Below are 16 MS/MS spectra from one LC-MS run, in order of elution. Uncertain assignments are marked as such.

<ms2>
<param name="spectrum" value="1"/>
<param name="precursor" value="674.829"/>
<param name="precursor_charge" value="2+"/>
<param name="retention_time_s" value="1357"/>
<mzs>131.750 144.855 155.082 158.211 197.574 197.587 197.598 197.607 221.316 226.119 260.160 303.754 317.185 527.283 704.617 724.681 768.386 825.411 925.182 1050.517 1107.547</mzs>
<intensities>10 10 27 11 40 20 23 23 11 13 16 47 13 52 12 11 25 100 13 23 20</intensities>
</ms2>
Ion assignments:
* 260.160 = y2
* 317.185 = y3
* 527.283 = y5
* 768.386 = y8
* 825.411 = y9
* 1050.517 = y11
* 1107.547 = y12
* 155.082 = b2
* 226.119 = PQ internal
Hits: {"GPSGPQGPSGPP[+15.9949]GP[+15.9949]K": 0.65}

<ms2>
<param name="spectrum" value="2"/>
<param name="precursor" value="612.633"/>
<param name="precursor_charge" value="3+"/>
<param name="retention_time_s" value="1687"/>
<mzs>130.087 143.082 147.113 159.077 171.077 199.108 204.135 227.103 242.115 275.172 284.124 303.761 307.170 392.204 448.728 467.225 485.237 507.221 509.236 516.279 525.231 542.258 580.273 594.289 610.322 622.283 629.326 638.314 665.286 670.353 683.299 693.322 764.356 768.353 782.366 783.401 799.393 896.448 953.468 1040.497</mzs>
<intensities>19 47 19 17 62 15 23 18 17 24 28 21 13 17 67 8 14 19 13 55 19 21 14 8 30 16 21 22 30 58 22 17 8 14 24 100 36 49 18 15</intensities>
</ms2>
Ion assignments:
* 147.113 = y1
* 204.135 = y2
* 275.172 = y3
* 516.279 = y6
* 307.170 = y7(2+)
* 670.353 = y8
* 783.401 = y9
* 392.204 = y9(2+)
* 896.448 = y10
* 448.728 = y10(2+)
* 953.468 = y11
* 1040.497 = y12
* 159.077 = b2
* 683.299 = b8
* 130.087 = y1-NH3
* 665.286 = b8-H2O
* 143.082 = AA internal
* 171.077 = GP[+15.9949] internal
* 199.108 = P[+15.9949]P[+15.9949]-CO internal
* 227.103 = P[+15.9949]P[+15.9949] internal
* 242.115 = GPS internal
* 284.124 = GP[+15.9949]P[+15.9949] internal
* 467.225 = PP[+15.9949]GAAG internal
* 509.236 = P[+15.9949]GPP[+15.9949]GA internal
* 525.231 = P[+15.9949]P[+15.9949]GPSG internal
Hits: {"TGP[+15.9949]P[+15.9949]GPSGISGP[+15.9949]P[+15.9949]GPP[+15.9949]GAAGK": 0.30, "TGPP[+15.9949]GP[+15.9949]SGISGP[+15.9949]P[+15.9949]GPP[+15.9949]GAAGK": 0.30}

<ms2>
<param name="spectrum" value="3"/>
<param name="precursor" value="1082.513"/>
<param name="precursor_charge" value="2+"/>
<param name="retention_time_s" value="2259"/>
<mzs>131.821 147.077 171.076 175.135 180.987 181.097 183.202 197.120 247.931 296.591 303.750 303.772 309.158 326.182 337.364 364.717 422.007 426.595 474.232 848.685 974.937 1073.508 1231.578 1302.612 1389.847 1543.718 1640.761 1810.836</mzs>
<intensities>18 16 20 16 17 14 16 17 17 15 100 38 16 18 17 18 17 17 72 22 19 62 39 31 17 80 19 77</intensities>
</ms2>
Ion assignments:
* 474.232 = y4
* 1073.508 = y10
* 1231.578 = y12
* 1302.612 = y13
* 1543.718 = y16
* 1640.761 = y17
* 1810.836 = y19
* 171.076 = P[+15.9949]G internal
Hits: {"GPAGAP[+15.9949]GPP[+15.9949]GAAGTP[+15.9949]GLQGMP[+15.9949]GER": 0.35}

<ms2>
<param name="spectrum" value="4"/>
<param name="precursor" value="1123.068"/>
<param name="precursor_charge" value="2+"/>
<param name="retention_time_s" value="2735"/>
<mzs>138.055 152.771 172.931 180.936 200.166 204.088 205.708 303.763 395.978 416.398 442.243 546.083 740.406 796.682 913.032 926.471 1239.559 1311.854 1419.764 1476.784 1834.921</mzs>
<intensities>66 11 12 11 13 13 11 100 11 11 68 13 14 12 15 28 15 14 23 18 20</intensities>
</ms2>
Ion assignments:
* 442.243 = y4
* 740.406 = y7
* 926.471 = y9
* 1419.764 = y14
* 1476.784 = y15
* 1834.921 = y19
Hits: {"GAQGPP[+15.9949]GSTGPP[+15.9949]GLIGEQGIP[+15.9949]GPR": 0.35}

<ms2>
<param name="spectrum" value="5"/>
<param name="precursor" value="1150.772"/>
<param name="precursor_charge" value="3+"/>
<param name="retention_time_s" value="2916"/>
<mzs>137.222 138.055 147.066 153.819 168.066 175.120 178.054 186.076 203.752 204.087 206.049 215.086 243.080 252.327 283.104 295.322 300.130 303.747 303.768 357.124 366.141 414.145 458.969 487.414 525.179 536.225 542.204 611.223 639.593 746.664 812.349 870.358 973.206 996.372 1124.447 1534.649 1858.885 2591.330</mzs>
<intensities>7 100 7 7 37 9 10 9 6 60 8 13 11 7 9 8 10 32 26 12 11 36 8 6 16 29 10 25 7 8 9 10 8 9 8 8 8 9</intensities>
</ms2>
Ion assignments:
* 175.120 = y1
* 536.225 = y4
* 812.349 = y13(2+)
* 243.080 = b2
* 357.124 = b3
* 414.145 = b4
* 542.204 = b5
* 525.179 = b5-NH3
* 215.086 = a2
* 300.130 = NGQ internal
Hits: {"C[+39.9949]VNGQC[+57.0215]VC[+57.0215]DEGYTGEDC[+57.0215]AQLRC[+57.0215]PSDC[+57.0215]NSR": 0.40}

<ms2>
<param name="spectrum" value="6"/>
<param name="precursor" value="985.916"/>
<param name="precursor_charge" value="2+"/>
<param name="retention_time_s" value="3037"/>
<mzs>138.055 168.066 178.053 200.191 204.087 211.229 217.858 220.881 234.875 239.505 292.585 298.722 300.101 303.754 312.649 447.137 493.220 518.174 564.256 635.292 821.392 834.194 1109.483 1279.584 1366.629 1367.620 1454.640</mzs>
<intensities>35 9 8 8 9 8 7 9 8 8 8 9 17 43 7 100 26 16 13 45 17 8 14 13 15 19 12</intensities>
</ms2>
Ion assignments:
* 493.220 = y4
* 564.256 = y5
* 635.292 = y6
* 821.392 = y8
* 1109.483 = y10
* 1279.584 = y12
* 1366.629 = y13
* 300.101 = b3
* 447.137 = b4
* 518.174 = b5
Hits: {"C[+39.9949]GVM[+15.9949]ASSGLC[+57.0215]QSVAASC[+57.0215]AR": 0.70}

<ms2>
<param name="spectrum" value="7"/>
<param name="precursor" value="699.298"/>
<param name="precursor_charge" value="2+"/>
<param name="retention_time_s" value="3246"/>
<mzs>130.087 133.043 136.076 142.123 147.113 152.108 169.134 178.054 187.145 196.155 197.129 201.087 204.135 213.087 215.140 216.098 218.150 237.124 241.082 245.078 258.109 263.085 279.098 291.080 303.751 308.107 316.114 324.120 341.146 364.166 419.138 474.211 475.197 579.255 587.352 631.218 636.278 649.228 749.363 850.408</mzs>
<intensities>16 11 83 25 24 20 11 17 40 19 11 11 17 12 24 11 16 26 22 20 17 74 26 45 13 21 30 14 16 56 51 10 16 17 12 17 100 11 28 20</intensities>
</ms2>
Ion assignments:
* 147.113 = y1
* 204.135 = y2
* 364.166 = y3
* 579.255 = y5
* 636.278 = y6
* 749.363 = y7
* 850.408 = y8
* 291.080 = b2
* 419.138 = b3
* 649.228 = b5
* 130.087 = y1-NH3
* 474.211 = y4-H2O
* 475.197 = y4-NH3
* 631.218 = b5-H2O
* 263.085 = a2
* 187.145 = TI-CO internal
* 197.129 = TI-H2O internal
* 215.140 = TI internal
* 216.098 = SQ internal
* 258.109 = QE internal
* 133.043 = C(cam) immonium
Hits: {"C[+39.9949]FQETIGSQC[+57.0215]GK": 0.75}

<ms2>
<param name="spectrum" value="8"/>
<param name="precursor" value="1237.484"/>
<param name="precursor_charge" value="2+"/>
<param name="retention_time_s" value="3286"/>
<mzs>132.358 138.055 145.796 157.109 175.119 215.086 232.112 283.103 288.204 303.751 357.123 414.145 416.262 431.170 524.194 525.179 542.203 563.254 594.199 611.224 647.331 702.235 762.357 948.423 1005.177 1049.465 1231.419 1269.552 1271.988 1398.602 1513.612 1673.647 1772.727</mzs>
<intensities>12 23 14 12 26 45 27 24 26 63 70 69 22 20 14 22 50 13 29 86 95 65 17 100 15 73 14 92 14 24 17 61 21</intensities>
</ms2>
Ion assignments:
* 175.119 = y1
* 288.204 = y2
* 416.262 = y3
* 647.331 = y5
* 762.357 = y6
* 948.423 = y8
* 1049.465 = y9
* 1269.552 = y11
* 1398.602 = y12
* 1513.612 = y13
* 1673.647 = y14
* 1772.727 = y15
* 357.123 = b3
* 414.145 = b4
* 542.203 = b5
* 702.235 = b6
* 157.109 = y1-H2O
* 524.194 = b5-H2O
* 525.179 = b5-NH3
* 232.112 = a2
* 283.103 = N[-17.0265]GQ internal
Hits: {"C[+57.0215]VN[-17.0265]GQC[+57.0215]VC[+57.0215]DEGYTGEDC[+57.0215]AQLR": 0.45, "C[+57.0215]VNGQ[-17.0265]C[+57.0215]VC[+57.0215]DEGYTGEDC[+57.0215]AQLR": 0.30}

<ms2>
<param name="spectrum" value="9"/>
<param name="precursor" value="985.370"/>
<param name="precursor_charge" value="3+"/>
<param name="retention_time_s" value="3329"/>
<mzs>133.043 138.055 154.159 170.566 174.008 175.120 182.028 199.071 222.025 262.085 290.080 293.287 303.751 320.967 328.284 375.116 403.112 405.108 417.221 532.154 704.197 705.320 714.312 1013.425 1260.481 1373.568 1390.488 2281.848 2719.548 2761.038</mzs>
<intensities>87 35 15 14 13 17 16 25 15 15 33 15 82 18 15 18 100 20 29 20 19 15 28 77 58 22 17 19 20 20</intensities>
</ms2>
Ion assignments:
* 175.120 = y1
* 417.221 = y4
* 714.312 = y6
* 1013.425 = y9
* 1260.481 = y11
* 1373.568 = y12
* 403.112 = b3
* 532.154 = b4
* 704.197 = b6
* 1390.488 = b25(2+)
* 375.116 = a3
* 262.085 = C[+57.0215]E-CO internal
* 290.080 = C[+57.0215]E internal
* 405.108 = C[+57.0215]ED internal
* 133.043 = C(cam) immonium
Hits: {"C[+39.9949]VC[+57.0215]EDGFTGPDC[+57.0215]AELSC[+57.0215]PSDC[+57.0215]HGQGR": 0.40}

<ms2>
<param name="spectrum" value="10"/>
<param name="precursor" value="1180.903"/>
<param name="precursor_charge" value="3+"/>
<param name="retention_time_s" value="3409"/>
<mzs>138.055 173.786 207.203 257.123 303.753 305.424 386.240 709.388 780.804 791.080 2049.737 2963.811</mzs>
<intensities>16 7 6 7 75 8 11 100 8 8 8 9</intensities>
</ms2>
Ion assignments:
* 386.240 = y4
* 709.388 = y7
* 257.123 = b3
Hits: {"GQAC[+57.0215]ETTVAQDTSSPVLGGQSPGAASSWVPPEPAAK picked at isotope +2": 0.60}

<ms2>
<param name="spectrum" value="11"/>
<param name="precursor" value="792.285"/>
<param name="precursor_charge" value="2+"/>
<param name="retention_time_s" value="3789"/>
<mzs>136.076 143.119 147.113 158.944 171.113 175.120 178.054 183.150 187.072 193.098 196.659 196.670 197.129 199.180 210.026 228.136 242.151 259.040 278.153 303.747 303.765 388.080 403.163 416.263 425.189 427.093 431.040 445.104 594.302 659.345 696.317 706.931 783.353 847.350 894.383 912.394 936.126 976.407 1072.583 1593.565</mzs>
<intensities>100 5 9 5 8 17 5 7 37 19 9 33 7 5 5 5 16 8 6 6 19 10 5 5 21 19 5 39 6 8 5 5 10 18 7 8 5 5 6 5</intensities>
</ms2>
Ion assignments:
* 147.113 = y1
* 278.153 = y2
* 425.189 = y3
* 847.350 = y7
* 976.407 = y8
* 259.040 = b2
* 388.080 = b3
* 445.104 = b4
* 783.353 = y7-CH4SO
* 912.394 = y8-CH4SO
* 427.093 = b4-H2O
* 187.072 = EG internal
* 136.076 = Y immonium
Hits: {"C[+39.9949]DEGYESGFMM[+15.9949]MK": 0.65}

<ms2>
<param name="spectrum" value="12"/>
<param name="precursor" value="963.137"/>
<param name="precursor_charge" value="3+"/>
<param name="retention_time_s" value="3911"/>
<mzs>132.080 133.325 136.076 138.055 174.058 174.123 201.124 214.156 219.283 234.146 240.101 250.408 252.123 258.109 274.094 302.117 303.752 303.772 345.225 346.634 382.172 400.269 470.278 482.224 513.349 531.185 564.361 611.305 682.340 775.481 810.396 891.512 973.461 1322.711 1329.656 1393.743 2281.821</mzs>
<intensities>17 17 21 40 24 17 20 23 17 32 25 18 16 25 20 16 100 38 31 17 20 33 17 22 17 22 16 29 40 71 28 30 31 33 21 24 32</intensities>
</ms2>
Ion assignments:
* 234.146 = y2
* 611.305 = y5
* 682.340 = y6
* 810.396 = y7
* 973.461 = y8
* 482.224 = b4-NH3
* 214.156 = a2
* 136.076 = Y immonium
Hits: {"QLQEAAQGPTVTMTTNELYQAYVDSK picked at isotope +1": 0.60}

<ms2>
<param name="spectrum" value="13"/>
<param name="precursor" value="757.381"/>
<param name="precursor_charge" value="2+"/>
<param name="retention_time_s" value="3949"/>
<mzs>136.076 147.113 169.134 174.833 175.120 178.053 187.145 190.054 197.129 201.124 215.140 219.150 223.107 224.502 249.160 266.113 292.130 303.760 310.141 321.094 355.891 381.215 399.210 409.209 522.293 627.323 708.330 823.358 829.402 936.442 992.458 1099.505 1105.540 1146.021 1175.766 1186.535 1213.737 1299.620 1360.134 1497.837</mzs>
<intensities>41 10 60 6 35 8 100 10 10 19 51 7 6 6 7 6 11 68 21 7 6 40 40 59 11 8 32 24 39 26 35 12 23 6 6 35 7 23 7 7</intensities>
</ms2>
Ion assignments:
* 175.120 = y1
* 708.330 = y5
* 823.358 = y6
* 936.442 = y7
* 1099.505 = y8
* 1186.535 = y9
* 1299.620 = y10
* 215.140 = b2
* 197.129 = b2-H2O
* 187.145 = a2
* 201.124 = IS internal
* 136.076 = Y immonium
Hits: {"TIISYIDEQFER": 0.90}

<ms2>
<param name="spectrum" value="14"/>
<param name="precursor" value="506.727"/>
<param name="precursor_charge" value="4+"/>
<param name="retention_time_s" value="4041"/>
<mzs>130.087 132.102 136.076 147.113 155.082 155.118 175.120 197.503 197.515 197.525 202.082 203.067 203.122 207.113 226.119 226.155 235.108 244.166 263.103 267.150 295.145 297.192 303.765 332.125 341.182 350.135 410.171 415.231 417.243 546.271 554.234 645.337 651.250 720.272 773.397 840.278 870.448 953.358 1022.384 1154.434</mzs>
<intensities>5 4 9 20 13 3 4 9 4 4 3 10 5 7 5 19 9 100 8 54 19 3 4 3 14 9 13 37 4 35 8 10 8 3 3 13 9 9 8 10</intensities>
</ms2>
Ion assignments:
* 147.113 = y1
* 244.166 = y2
* 415.231 = y4
* 546.271 = y5
* 645.337 = y6
* 773.397 = y8
* 870.448 = y9
* 295.145 = b2
* 410.171 = b3
* 840.278 = b7
* 953.358 = b8
* 1154.434 = b10
* 130.087 = y1-NH3
* 226.155 = y2-H2O
* 341.182 = y3-NH3
* 1022.384 = b9-H2O
* 267.150 = a2
* 155.082 = PG internal
* 202.082 = SN internal
* 203.067 = DS internal
* 207.113 = SF-CO internal
* 226.119 = PGA internal
* 235.108 = SF internal
* 263.103 = FD internal
* 332.125 = FDS-H2O internal
* 350.135 = FDS internal
Hits: {"FFDSFGDLSNPGAVMGNPK plus an aluminium ion in place of three protons (+23.958 Da), site not determined": 0.90}

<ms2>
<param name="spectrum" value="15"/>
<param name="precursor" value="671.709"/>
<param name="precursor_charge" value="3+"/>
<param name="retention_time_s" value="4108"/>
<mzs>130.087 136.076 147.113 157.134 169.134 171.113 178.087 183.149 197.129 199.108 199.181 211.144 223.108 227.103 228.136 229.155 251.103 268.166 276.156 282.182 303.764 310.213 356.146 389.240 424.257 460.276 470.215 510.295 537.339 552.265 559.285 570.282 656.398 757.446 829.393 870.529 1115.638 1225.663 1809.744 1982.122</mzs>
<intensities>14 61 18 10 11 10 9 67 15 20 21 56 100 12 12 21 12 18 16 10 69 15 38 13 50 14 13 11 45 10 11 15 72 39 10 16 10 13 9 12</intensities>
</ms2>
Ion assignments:
* 147.113 = y1
* 276.156 = y2
* 389.240 = y3
* 460.276 = y4
* 656.398 = y6
* 757.446 = y7
* 870.529 = y8
* 1225.663 = y11
* 251.103 = b2
* 130.087 = y1-NH3
* 223.108 = a2
* 268.166 = PVA internal
* 310.213 = PIV internal
* 356.146 = PEE internal
* 424.257 = PIVN internal
* 510.295 = PVAIE internal
* 537.339 = PIVNI internal
* 136.076 = Y immonium
Hits: {"SYPIVNIPEELTPVAIEK picked at isotope +1": 0.98}

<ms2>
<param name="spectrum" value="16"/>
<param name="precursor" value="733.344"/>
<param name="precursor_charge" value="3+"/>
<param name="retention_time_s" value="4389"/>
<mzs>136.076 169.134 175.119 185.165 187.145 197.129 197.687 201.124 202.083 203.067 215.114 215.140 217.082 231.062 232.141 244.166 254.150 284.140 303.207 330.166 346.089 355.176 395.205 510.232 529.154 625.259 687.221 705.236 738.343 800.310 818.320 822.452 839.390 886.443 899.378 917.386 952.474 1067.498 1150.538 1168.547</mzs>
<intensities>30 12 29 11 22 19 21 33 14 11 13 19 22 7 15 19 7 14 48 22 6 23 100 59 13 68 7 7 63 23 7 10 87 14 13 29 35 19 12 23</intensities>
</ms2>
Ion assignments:
* 175.119 = y1
* 232.141 = y2
* 395.205 = y3
* 510.232 = y4
* 625.259 = y5
* 738.343 = y6
* 839.390 = y7
* 952.474 = y8
* 1067.498 = y9
* 1168.547 = y10
* 202.083 = b3
* 705.236 = b8
* 818.320 = b9
* 917.386 = b10
* 215.114 = y2-NH3
* 1150.538 = y10-H2O
* 529.154 = b6-H2O
* 687.221 = b8-H2O
* 800.310 = b9-H2O
* 899.378 = b10-H2O
* 187.145 = IT-CO internal
* 197.129 = IT-H2O internal
* 201.124 = SL internal
* 203.067 = SD internal
* 215.140 = IT internal
* 217.082 = TD internal
* 231.062 = DN[+0.9840] internal
* 330.166 = ITD internal
* 346.089 = DN[+0.9840]D internal
* 136.076 = Y immonium
Hits: {"GGSDN[+0.9840]DASLVITDLTLDDYGR": 0.90}

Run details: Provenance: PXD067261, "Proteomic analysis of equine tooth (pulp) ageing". The sample under study is from Equus caballus. Label-free proteomics of horse cheek tooth dental pulp to characterise protein changes with ageing and dental disease. Teeth came from mature adult, old healthy and diseased (apical infection) horses, with old healthy teeth as age-matched controls for disease. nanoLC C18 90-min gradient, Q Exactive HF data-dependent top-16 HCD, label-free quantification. Experimental condition: material: dental pulp of cheek tooth; extract: guanidine hydrochloride extract. Peptides were produced with trypsin as the protease. The mass spectrometer used for acquisition was Q Exactive HF.